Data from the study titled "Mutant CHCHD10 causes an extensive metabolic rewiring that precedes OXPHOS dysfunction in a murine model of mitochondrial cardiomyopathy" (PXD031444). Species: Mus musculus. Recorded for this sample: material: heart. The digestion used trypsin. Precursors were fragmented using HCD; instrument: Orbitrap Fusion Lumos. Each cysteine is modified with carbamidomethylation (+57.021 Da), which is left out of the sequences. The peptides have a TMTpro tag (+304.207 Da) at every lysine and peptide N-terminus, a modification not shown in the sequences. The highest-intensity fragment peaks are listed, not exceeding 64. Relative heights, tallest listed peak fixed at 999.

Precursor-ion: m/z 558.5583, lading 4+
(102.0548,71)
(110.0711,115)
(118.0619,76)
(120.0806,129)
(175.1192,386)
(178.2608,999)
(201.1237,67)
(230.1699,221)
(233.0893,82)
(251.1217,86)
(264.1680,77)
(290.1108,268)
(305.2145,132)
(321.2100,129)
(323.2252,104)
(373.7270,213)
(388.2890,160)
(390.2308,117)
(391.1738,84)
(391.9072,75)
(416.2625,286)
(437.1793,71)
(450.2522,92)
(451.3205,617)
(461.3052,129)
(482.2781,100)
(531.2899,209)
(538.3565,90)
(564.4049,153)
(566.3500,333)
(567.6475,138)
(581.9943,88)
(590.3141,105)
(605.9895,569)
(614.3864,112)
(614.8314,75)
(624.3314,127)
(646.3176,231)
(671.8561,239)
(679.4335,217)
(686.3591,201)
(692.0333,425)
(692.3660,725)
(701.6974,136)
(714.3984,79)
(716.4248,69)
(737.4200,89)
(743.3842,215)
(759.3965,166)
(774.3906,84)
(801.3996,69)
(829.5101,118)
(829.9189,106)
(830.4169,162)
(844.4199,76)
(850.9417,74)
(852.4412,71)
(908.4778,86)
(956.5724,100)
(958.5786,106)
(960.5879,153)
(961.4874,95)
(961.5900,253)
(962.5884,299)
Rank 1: ARVDVERDNLIDDLQR (0.90)
Modifications: only the fixed ones | Elemental formula: C87[13C]7H160N28[15N]2O32 | Calculated mass: 2230.1990 Da | Precursor error: +2.3 ppm | Share of listed intensity explained: 27% | Cleavages seen: 6 of 15 | From protein: Desmin (Des, P31001) | Position in protein: 173-188 | Species: Mus musculus | Observed mass: 2230.204 Da | Residues the ladder does not order: A1-D4, V5-L10, L14-Q15
Peak identities:
m/z 102.0548: Imm-E
m/z 175.1192: y1
m/z 305.2145: whole tag
m/z 373.7270: b4^2
m/z 416.2625: y3
m/z 531.2899: y4
m/z 567.6475: b12^3
m/z 605.9895: b13^3
m/z 614.3864: b3-NH3
m/z 614.8314: b8-NH3^2
m/z 646.3176: y5
m/z 671.8561: b9-NH3^2
m/z 743.3842: y12^2
m/z 759.3965: y6
m/z 908.4778: b13^2